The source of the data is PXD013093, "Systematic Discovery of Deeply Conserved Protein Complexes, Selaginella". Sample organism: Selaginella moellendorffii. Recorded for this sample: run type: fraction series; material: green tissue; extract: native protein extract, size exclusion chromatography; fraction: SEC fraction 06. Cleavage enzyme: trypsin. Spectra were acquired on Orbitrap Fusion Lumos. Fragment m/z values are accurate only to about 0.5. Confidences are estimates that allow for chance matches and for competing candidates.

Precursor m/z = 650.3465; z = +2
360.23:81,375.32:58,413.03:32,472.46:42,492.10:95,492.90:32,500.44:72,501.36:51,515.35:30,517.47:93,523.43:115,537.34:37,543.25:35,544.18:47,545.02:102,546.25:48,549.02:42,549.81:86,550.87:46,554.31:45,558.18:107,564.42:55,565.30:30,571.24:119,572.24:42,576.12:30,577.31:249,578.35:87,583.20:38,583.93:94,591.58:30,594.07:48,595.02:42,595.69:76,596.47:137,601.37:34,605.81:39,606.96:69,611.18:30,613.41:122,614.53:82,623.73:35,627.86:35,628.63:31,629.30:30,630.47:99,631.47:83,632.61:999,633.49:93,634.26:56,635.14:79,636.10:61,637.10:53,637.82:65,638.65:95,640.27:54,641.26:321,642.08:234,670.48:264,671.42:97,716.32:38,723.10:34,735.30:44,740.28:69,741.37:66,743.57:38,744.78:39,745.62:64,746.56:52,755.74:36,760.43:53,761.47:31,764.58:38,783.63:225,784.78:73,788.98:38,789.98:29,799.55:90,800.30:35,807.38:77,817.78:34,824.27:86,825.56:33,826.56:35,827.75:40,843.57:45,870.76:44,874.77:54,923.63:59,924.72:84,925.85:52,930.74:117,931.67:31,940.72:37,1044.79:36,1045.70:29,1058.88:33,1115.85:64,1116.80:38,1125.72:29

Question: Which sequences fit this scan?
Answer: IAANFIFYGQR
Reliability: firm, 99%
Also possible: none

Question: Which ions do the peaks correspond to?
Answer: 360.23 -> y3, 500.44 -> b5-NH3, 517.47 -> b5, 523.43 -> y4, 613.41 -> b6-NH3, 630.47 -> b6, 641.26 -> precursor-H2O 2+, 670.48 -> y5, 671.42 -> y5 M+1, 783.63 -> y6, 784.78 -> y6 M+1, 923.63 -> b8-NH3, 930.74 -> y7, 931.67 -> y7 M+1, 940.72 -> b8, 1125.72 -> b10

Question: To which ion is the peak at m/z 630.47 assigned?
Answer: m/z 630.47: b6, the first 6 residues (IAANFI), charge 1+.

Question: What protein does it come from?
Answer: Cytochrome P450-dependent monooxygenase (SELMODRAFT_87059, D8R852), residues 120 to 130 (not unique: other genes encoding it, 1).